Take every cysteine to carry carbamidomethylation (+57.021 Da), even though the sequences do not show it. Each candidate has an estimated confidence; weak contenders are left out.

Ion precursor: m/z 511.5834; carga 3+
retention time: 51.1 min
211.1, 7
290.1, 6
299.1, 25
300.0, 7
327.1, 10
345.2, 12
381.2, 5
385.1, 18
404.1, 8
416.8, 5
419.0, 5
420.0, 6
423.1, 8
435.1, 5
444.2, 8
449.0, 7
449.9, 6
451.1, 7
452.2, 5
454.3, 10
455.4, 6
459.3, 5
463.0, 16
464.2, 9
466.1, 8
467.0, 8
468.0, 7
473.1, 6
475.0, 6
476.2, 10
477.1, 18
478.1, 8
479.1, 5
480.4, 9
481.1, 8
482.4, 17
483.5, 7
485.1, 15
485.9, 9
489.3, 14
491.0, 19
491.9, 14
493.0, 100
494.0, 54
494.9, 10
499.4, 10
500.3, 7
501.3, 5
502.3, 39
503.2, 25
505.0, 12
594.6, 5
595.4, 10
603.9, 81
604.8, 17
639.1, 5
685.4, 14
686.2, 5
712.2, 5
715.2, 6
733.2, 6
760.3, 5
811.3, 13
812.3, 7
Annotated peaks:
299.1	a2
327.1	b2
345.2	y3
423.1	b6(2+) or b3-18
444.2	y4
481.1	b7(2+)
482.4	y8(2+)
603.9	y10(2+)
685.4	y11(2+)
Best hit: YYNEFKDEVVAR
Posterior probability: 0.98
Runners-up: none
Modifications: none
Calculated monoisotopic mass: 1531.7307 Da
Error: -1.5 ppm
Backbone bonds with an ion: 6 of 11
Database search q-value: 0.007

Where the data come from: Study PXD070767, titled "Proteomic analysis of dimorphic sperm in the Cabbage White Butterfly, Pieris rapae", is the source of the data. This one is from Pieris rapae rapae. The study characterizes the sperm proteome of the Cabbage White butterfly, comparing fertilizing eupyrene sperm with anucleate apyrene sperm. Sperm morphs were separated by panning from wild-caught adult males, pooled three males per biological replicate (six per morph), and analyzed label-free with technical replicates. The peptides result from digestion with trypsin. The instrument in this experiment was Orbitrap Fusion Lumos; ions were fragmented by CID. Low-resolution MS/MS; allow 0.5 m/z on fragment masses.